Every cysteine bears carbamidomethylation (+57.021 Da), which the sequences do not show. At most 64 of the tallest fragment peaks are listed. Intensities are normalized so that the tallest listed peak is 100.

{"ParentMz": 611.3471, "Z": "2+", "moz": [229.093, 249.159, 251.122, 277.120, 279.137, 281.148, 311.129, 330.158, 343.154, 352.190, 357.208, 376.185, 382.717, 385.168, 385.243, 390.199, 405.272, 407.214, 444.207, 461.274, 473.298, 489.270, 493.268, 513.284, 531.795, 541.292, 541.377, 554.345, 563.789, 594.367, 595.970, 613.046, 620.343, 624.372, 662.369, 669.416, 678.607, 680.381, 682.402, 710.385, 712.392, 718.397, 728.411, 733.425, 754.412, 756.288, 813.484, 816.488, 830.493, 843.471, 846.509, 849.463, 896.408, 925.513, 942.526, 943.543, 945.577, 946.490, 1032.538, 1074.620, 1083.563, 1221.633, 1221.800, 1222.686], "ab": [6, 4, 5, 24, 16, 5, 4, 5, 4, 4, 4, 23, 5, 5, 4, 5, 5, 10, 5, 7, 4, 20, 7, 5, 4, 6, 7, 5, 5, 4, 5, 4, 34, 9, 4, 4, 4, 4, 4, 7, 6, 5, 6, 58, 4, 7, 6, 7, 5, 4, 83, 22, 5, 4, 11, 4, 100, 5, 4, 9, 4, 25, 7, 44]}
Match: FEVIIK(hib)MQK
Confidence: 0.70
Other contenders: FEVIIKMQK(hib) [0.15]
Peak annotations (first sequence): 277.12 (b2), 376.19 (b3), 461.27 (a4), 473.30 (y7^2+), 489.27 (b4), 620.34 (y4), 733.43 (y5), 816.49 (b6), 846.51 (y6), 945.58 (y7), 1074.62 (y8)

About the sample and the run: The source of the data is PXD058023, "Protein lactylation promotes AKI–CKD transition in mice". The origin of the sample is Mus musculus. The sample: material: kidney. Protein digestion was performed with trypsin. Analysis was carried out on timsTOF Pro. Peaks come from MaxQuant's processed lists, in which most multiply charged fragments are given as 1+.